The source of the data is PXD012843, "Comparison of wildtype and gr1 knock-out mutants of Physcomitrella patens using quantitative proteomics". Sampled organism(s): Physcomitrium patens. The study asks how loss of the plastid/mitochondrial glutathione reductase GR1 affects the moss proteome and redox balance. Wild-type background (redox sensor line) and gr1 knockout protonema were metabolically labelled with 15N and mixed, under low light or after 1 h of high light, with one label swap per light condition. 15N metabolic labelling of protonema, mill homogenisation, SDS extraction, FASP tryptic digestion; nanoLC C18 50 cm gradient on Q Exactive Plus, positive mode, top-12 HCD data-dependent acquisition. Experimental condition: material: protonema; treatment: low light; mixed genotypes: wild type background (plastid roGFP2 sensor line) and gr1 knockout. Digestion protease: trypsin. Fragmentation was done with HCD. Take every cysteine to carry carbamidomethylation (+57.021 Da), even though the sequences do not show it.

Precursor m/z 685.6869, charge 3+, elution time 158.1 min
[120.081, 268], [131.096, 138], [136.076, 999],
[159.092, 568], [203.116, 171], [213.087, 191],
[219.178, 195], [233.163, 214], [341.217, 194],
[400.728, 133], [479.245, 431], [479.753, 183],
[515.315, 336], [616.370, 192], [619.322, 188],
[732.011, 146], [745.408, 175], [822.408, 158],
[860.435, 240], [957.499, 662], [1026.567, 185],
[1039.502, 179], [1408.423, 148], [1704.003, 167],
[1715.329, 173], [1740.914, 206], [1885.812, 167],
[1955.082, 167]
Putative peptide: IFFQNTAYLPDETPASLK
How sure: 0.90
Modifications: none | Molecular formula: C96H143N21O29 | Mass error: +1.4 ppm | Intensity explained: 54% | Cleavages seen: 6 of 17 | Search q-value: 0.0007 | Neutral mass: 2054.039 Da | Order not fixed by the main ion series: I1-A7, Y8-L9, P14-K18
Interpreted peaks:
imm Y	136.076
y9	957.499
y9++	479.245
y5	515.315
imm F	120.081
y8	860.435
a2	233.163
y6	616.370
internal PD	213.087
y7	745.408
b7	822.408